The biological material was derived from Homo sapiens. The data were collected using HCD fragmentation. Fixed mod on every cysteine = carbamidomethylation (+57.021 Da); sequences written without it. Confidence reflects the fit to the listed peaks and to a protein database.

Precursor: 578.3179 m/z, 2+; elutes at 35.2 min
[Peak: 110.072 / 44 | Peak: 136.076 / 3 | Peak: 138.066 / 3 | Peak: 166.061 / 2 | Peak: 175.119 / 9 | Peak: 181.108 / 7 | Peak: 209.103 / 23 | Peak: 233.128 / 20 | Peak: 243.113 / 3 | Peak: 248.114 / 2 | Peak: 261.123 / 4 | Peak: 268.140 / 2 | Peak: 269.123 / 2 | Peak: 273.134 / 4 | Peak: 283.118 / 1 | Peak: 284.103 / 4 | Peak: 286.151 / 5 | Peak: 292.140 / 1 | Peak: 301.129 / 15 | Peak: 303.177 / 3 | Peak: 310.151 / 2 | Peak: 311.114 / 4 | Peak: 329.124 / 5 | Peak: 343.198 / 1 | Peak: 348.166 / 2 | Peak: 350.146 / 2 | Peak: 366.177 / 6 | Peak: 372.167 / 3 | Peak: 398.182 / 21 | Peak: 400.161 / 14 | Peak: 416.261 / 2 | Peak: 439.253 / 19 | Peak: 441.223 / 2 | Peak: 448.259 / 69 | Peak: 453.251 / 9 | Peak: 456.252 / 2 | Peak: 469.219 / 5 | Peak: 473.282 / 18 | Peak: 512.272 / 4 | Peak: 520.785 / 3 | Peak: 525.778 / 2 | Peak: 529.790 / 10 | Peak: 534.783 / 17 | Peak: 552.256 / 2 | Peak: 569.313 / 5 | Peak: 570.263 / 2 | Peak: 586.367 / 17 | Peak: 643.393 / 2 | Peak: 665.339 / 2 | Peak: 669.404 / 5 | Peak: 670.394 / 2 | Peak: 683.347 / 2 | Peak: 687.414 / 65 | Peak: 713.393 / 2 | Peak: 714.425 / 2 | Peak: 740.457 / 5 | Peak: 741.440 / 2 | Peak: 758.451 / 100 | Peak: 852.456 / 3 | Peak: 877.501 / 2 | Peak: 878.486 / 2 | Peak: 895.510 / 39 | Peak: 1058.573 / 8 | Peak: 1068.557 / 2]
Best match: PYHATLGIQR
Confidence: high
Chemical formula: C52H82N16O14
Calculated mass: 1154.6196 Da
Precursor error: +1.4 ppm
Matched intensity: 85%
Cleavages seen: 9 of 9
Identified fragments:
[Peak: 110.072 / 44 Imm-H | Peak: 136.076 / 3 Imm-Y | Peak: 138.066 / 3 n/a | Peak: 166.061 / 2 n/a | Peak: 175.119 / 9 y1 | Peak: 181.108 / 7 internal HA-CO | Peak: 209.103 / 23 internal HA | Peak: 233.128 / 20 a2 | Peak: 243.113 / 3 b2-H2O | Peak: 248.114 / 2 n/a | Peak: 261.123 / 4 b2 | Peak: 268.140 / 2 n/a | Peak: 269.123 / 2 n/a | Peak: 273.134 / 4 internal YH-CO | Peak: 283.118 / 1 n/a | Peak: 284.103 / 4 n/a | Peak: 286.151 / 5 y2-NH3 | Peak: 292.140 / 1 internal HAT-H2O | Peak: 301.129 / 15 internal YH | Peak: 303.177 / 3 y2 | Peak: 310.151 / 2 internal HAT | Peak: 311.114 / 4 n/a | Peak: 329.124 / 5 n/a | Peak: 343.198 / 1 internal ATLG | Peak: 348.166 / 2 n/a | Peak: 350.146 / 2 n/a | Peak: 366.177 / 6 n/a | Peak: 372.167 / 3 internal YHA | Peak: 398.182 / 21 b3 | Peak: 400.161 / 14 n/a | Peak: 416.261 / 2 y3 | Peak: 439.253 / 19 y8-H2O²⁺ | Peak: 441.223 / 2 a4 | Peak: 448.259 / 69 y8²⁺ | Peak: 453.251 / 9 n/a | Peak: 456.252 / 2 y4-NH3 | Peak: 469.219 / 5 b4 | Peak: 473.282 / 18 y4 | Peak: 512.272 / 4 n/a | Peak: 520.785 / 3 y9-H2O²⁺ | Peak: 525.778 / 2 n/a | Peak: 529.790 / 10 y9²⁺ | Peak: 534.783 / 17 n/a | Peak: 552.256 / 2 b5-H2O | Peak: 569.313 / 5 prec-H2O²⁺ | Peak: 570.263 / 2 b5 | Peak: 586.367 / 17 y5 | Peak: 643.393 / 2 n/a | Peak: 665.339 / 2 b6-H2O | Peak: 669.404 / 5 y6-H2O | Peak: 670.394 / 2 y6-NH3 | Peak: 683.347 / 2 b6 | Peak: 687.414 / 65 y6 | Peak: 713.393 / 2 n/a | Peak: 714.425 / 2 n/a | Peak: 740.457 / 5 n/a | Peak: 741.440 / 2 n/a | Peak: 758.451 / 100 y7 | Peak: 852.456 / 3 n/a | Peak: 877.501 / 2 y8-H2O | Peak: 878.486 / 2 y8-NH3 | Peak: 895.510 / 39 y8 | Peak: 1058.573 / 8 y9 | Peak: 1068.557 / 2 n/a]